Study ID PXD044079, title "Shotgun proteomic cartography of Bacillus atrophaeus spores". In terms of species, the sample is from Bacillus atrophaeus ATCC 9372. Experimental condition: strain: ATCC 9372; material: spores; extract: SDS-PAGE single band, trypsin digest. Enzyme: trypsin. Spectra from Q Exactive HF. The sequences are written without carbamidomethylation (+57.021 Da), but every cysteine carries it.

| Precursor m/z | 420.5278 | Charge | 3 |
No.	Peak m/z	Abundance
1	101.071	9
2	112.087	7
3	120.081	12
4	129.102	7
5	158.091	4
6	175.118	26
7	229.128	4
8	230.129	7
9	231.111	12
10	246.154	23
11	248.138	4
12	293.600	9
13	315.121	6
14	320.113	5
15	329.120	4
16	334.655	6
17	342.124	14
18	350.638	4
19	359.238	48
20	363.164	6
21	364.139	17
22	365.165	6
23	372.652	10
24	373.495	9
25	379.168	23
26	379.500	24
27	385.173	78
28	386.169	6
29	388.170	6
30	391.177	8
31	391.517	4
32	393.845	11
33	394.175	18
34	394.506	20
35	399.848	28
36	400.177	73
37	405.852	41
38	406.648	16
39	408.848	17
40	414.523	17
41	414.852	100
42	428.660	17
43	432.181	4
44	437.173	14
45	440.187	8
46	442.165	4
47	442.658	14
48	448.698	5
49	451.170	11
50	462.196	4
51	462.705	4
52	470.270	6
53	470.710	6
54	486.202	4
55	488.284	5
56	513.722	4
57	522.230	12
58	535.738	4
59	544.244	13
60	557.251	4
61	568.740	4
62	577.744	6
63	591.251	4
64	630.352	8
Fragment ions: [(101.071, "a1"), (112.087, "imm(R-NH3)"), (120.081, "imm(F)"), (158.091, "y1-NH3"), (175.118, "y1"), (229.128, "y2-NH3"), (246.154, "y2"), (248.138, "a2"), (334.655, "y6 2+"), (359.238, "y3"), (363.164, "int. FNT"), (385.173, "y7 2+"), (414.523, "parent-H2O 3+"), (414.852, "parent-NH3 3+"), (557.251, "y10-H2O 2+")]
Hits:
  QFNTTAAELAR, carrying a calcium ion in place of two protons (+37.947 Da) at an undetermined site, 90%
Taxon: Bacillus atrophaeus